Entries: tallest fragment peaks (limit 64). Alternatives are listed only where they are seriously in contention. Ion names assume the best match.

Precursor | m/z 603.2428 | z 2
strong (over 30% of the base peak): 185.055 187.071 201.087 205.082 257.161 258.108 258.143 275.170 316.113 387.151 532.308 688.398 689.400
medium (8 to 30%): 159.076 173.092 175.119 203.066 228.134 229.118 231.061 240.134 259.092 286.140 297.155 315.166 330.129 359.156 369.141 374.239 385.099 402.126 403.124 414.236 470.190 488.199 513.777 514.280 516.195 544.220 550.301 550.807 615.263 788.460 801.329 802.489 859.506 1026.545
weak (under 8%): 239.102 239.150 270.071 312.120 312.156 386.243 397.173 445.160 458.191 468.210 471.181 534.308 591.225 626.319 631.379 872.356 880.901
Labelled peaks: 205.082 is y2 +AD; 591.225 is y6; 187.071 is b2 +AD; 258.108 is b3 +A; 387.151 is b4 +E; 516.195 is b5 +E; 615.263 is b6 +V; 801.329 is b8 +AD; 872.356 is b9 +A; 316.113 is y3-H2O; 369.141 is b4-H2O; 159.076 is a2; 359.156 is a4; 488.199 is a5; 286.140 is internal VAD; 312.120 is internal AEE-H2O; 330.129 is internal AEE; 445.160 is internal DAEE
Call: ADAEEVADAEAD
Estimated confidence: high
Other candidates: none
Modifications: none; Monoisotopic mass: 1204.4732 Da; Precursor mass error: -1.7 ppm; Protein match: Protein RecA (recA, P08280); Position in protein: 335-346; Protein's organism: Pseudomonas aeruginosa; Neutral mass: 1204.471 Da; Stretches of unproven order: A1-D2, A7-D8, A11-D12
Apparently also in the isolation window: DDNGIGVSAVQK (2+), giving 231.061 is b2; 275.170 is y2; 374.239 is y3; 402.126 is b4; 532.308 is y5; 631.379 is y6; 688.398 is y7

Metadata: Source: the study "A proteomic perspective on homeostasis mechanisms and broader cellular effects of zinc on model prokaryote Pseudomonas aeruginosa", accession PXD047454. The material is from Pseudomonas aeruginosa PAO1. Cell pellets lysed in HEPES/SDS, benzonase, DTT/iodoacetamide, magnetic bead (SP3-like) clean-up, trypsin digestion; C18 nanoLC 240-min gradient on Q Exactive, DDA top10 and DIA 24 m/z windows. Sample details: material: cells; medium: M9 minimal medium; time: 16 h (mid-log phase). The peptides come from proteins digested with trypsin. Instrument of acquisition: Q Exactive.